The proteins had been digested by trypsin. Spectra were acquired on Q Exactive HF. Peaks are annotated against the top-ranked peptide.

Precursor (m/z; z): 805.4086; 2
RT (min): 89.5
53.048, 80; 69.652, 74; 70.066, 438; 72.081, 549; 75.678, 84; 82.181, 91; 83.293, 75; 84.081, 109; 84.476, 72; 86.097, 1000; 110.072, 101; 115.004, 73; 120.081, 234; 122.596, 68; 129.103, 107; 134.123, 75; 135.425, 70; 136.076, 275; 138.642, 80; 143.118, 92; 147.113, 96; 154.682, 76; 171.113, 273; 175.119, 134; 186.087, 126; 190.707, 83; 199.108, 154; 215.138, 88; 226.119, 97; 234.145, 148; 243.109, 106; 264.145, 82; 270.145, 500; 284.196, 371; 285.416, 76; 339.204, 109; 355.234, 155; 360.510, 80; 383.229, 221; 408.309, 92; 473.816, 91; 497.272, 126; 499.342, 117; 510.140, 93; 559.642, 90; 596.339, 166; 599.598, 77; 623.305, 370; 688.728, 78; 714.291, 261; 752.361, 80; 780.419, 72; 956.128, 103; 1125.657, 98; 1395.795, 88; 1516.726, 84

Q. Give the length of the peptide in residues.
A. 14 residues.

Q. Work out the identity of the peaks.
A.
mz,ion
70.066,P immonium
72.081,V immonium
84.081,K-NH3 immonium
86.097,L/I immonium
129.103,y1-H2O
136.076,Y immonium
147.113,y1
171.113,a2
199.108,b2
234.145,y2
270.145,b3
355.234,a4
383.229,b4
497.272,b5
596.339,b6
623.305,y5

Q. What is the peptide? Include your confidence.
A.
1) TPALNVYLDPEYSK [firm, 99%]

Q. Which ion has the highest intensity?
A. Ion: L/I immonium. m/z: 86.097. Corresponds to the immonium ion of leucine or isoleucine.